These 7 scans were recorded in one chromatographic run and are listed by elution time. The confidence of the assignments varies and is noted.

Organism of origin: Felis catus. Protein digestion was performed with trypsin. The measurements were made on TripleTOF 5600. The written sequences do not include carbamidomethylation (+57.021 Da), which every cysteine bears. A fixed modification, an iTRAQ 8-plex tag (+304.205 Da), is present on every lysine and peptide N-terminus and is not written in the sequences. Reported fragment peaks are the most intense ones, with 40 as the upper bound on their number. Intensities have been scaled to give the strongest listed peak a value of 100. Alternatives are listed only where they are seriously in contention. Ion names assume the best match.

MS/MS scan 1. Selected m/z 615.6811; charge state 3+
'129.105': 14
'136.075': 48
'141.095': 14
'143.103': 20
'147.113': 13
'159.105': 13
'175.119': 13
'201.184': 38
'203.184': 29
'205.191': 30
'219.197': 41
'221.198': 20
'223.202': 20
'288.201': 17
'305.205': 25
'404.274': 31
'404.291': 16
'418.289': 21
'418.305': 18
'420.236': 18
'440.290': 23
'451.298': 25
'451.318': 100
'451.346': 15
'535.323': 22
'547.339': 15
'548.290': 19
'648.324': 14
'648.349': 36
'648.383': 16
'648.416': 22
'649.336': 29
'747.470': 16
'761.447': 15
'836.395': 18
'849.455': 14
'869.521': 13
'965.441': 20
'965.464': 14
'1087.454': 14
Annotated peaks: 451.318 y1, 869.521 y5, 420.236 b1, 548.290 b2, 649.336 b3
Likeliest peptide: DQTIVDPFSSK
Reliability: 0.95
Calculated monoisotopic mass: 1844.0141 Da | Protein match: Structural maintenance of chromosomes protein (SMC3, A0ABI7W0R9) | Protein's organism: Felis catus

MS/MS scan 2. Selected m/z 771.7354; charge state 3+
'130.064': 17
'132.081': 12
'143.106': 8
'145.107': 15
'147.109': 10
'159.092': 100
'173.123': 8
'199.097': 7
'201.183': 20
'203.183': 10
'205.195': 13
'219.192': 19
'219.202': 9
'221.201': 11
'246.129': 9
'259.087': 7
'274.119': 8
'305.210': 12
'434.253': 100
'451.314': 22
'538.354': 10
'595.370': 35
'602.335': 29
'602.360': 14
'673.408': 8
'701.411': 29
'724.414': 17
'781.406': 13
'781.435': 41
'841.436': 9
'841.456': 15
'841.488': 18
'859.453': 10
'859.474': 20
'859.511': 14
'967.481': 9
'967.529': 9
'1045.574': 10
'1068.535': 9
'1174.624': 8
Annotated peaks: 451.314 y1, 538.354 y2, 595.370 y3, 724.414 y4, 781.435 y5, 967.529 y6, 434.253 b1, 602.335 b3, 701.411 b4, 859.474 b6, 1045.574 b7, 1174.624 b8, 841.488 b6-H2O, 274.119 int. SW, 159.092 imm(W), 305.210 intact tag
Likeliest peptide: EPAVASWEATWGEGSK
Reliability: 0.99
Calculated monoisotopic mass: 2312.1898 Da | Protein match: LIM domain 7 (LMO7, A0ABI7W017) | Protein's organism: Felis catus

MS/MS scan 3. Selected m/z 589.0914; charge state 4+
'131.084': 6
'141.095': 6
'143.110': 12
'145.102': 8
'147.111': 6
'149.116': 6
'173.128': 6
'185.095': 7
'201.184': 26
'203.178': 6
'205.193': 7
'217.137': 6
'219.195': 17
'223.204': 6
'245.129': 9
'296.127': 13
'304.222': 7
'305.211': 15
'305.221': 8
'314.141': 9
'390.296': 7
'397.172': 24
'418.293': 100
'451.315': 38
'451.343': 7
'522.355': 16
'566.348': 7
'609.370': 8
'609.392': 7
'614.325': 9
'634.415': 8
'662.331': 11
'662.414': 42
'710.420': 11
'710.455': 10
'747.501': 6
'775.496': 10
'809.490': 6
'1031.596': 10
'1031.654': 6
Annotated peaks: 451.315 y1, 522.355 y2, 609.392 y3, 710.420 y4, 809.490 y5, 418.293 b1, 662.414 b3, 775.496 b4, 1031.596 b6, 390.296 a1, 634.415 a3, 747.501 a4, 245.129 int. PF, 614.325 int. PFLQQ, 305.211 intact tag
Likeliest peptide: LPFLQQPSETVVTSAK
Reliability: 0.90
Calculated monoisotopic mass: 2352.3514 Da | Protein match: Perilipin (PLIN5, A0ABI8AR84) | Protein's organism: Felis catus

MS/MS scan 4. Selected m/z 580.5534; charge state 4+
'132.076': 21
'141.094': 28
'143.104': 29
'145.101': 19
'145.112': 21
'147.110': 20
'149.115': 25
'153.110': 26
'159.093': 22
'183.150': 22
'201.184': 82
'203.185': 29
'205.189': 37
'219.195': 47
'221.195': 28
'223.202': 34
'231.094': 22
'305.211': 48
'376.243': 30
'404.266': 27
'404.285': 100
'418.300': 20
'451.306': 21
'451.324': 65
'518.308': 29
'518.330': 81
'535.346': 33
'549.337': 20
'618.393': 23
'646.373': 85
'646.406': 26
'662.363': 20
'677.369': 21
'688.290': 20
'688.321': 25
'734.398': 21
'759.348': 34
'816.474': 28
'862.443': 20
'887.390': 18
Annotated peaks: 451.324 y1, 404.285 b1, 305.211 intact tag
Likeliest peptide: VIDRDGFEVMECIK
Reliability: 0.55

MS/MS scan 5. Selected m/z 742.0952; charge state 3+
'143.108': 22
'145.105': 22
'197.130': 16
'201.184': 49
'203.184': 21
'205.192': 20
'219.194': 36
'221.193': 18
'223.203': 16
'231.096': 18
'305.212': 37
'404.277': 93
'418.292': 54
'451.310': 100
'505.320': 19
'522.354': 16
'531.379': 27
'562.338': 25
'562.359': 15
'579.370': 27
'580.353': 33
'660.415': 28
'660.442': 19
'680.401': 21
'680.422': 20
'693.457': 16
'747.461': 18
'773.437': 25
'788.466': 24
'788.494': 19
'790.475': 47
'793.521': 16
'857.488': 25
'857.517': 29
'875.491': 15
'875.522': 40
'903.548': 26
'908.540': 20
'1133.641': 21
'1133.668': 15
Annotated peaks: 451.310 y1, 580.353 y2, 693.457 y3, 418.292 b1, 531.379 b2, 660.415 b3, 788.494 b4, 875.522 b5, 562.359 y2-H2O, 857.517 b5-H2O, 305.212 intact tag
Likeliest peptide: LLEQSIQSAQEIEK
Reliability: 0.99
Calculated monoisotopic mass: 2223.2572 Da | Protein match: Dystrophin (DMD, A0ABI7Z5W7) | Protein's organism: Felis catus

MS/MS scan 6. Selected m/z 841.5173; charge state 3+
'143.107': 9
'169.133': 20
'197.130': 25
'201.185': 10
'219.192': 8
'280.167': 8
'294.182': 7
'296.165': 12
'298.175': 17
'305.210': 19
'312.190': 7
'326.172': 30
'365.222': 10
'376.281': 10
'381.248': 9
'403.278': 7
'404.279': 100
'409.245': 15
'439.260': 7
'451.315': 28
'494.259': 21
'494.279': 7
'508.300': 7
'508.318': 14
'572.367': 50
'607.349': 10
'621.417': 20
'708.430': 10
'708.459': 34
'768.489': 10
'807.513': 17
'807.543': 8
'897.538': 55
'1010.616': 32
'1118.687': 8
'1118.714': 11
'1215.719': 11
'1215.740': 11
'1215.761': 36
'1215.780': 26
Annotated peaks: 451.315 y1, 621.417 y3, 708.459 y4, 807.513 y5, 1118.714 y8, 1215.761 y9, 708.430 y11^2, 404.279 b1, 572.367 b3, 768.489 b5, 897.538 b6, 1010.616 b7, 376.281 a1, 169.133 int. PV-CO, 197.130 int. PV, 294.182 int. PTL-H2O, 298.175 int. PVT, 312.190 int. PTL, 326.172 int. PVE, 409.245 int. PPTL, 494.259 int. PAPVE, 305.210 intact tag
Likeliest peptide: VPAPVEIPVTPPTLVSGLK
Reliability: 0.99
Calculated monoisotopic mass: 2521.5345 Da | Protein match: Titin (TTN, A0ABI8A553) | Protein's organism: Felis catus

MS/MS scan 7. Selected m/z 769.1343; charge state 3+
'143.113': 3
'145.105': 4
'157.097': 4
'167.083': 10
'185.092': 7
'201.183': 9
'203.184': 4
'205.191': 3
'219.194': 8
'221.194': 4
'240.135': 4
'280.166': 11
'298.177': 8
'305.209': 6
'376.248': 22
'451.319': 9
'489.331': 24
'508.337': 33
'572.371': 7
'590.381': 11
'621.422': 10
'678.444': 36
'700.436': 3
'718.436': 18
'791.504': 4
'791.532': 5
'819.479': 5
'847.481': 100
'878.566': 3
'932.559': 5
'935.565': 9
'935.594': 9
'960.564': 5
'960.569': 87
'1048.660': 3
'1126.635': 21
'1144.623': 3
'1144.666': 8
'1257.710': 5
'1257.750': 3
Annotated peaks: 451.319 y1, 508.337 y2, 621.422 y3, 678.444 y4, 791.532 y5, 878.566 y6, 935.594 y7, 1048.660 y8, 376.248 b1, 489.331 b2, 590.381 b3, 718.436 b4, 847.481 b5, 960.569 b6, 1144.666 b8, 1257.750 b9, 572.371 b3-H2O, 700.436 b4-H2O, 1126.635 b8-H2O, 157.097 int. PS-CO, 167.083 int. PS-H2O, 185.092 int. PS, 280.166 int. LPS-H2O, 298.177 int. LPS
Likeliest peptide: AITQELPSLLGSLGLGK
Reliability: 0.99
Calculated monoisotopic mass: 2304.3878 Da | Protein match: Dynamin-type G domain-containing protein (SRL, A0ABI7WE53) | Protein's organism: Felis catus